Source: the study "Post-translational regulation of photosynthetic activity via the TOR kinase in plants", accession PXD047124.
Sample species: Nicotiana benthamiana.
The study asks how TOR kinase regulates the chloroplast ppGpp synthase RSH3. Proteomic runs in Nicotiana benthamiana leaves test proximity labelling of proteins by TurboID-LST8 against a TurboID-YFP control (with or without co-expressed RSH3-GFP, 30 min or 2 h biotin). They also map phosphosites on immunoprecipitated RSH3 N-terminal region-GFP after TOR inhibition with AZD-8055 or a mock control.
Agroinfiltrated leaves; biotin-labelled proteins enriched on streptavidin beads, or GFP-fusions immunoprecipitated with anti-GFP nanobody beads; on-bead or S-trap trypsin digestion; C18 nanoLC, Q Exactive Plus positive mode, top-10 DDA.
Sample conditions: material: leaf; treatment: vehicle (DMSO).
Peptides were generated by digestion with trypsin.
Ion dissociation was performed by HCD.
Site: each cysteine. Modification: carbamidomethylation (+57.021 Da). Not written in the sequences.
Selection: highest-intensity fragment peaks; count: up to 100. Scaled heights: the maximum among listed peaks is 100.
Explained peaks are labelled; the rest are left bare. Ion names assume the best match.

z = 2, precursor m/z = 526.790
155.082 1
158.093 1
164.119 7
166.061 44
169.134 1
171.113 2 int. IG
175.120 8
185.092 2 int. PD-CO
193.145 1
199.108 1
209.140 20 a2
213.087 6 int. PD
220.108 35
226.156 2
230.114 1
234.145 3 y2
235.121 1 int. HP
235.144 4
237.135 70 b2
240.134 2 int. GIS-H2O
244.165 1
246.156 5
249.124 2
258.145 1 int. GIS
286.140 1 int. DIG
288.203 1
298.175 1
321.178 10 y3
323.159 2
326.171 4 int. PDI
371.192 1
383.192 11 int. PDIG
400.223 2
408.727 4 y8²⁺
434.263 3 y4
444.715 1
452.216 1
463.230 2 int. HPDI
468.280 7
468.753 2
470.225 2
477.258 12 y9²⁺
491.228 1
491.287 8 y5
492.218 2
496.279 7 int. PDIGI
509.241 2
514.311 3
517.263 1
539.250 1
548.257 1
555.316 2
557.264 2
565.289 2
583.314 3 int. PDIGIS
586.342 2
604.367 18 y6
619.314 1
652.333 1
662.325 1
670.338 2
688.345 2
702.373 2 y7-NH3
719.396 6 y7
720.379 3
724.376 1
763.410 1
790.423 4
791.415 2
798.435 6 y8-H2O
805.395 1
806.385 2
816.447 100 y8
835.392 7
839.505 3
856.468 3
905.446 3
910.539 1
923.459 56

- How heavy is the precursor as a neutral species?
  1051.565 Da, where the mass equals 2 times (m/z − 1.00728).

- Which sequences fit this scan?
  {"VHPDIGISSK": "confident, 99%"}

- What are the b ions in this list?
  b2.